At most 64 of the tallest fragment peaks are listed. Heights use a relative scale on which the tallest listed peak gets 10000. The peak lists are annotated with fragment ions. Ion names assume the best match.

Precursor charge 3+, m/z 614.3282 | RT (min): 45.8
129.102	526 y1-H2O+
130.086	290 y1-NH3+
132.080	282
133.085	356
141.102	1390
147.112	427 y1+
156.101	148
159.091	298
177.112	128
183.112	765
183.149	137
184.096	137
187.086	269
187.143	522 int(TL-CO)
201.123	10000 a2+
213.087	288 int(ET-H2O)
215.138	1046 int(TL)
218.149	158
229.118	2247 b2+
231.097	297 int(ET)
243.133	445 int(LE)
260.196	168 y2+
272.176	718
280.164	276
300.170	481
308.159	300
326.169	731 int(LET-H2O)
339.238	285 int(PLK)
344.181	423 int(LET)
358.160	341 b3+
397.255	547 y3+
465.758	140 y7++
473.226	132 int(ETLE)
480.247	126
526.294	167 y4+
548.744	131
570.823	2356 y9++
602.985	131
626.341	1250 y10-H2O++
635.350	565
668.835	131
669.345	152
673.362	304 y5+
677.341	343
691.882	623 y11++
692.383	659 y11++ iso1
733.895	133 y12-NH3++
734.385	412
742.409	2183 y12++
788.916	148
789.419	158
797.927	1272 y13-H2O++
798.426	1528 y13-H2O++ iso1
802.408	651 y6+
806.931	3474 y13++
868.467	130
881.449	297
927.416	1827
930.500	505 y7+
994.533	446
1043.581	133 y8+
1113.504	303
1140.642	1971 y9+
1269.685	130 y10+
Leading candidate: DLETLEPLKEFEHLK
Reliability: almost certain
Runners-up: none in contention
Modifications: none
Molecular formula: C84H133N19O27
Monoisotopic mass: 1839.9618 Da
Backbone bonds with an ion: 13 of 14
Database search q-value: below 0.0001
Precursor neutral mass: 1839.963 Da

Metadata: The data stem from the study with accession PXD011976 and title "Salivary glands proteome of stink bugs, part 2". Origin (species): Nezara viridula. The proteins were cleaved with trypsin. These spectra were measured on Q Exactive Plus.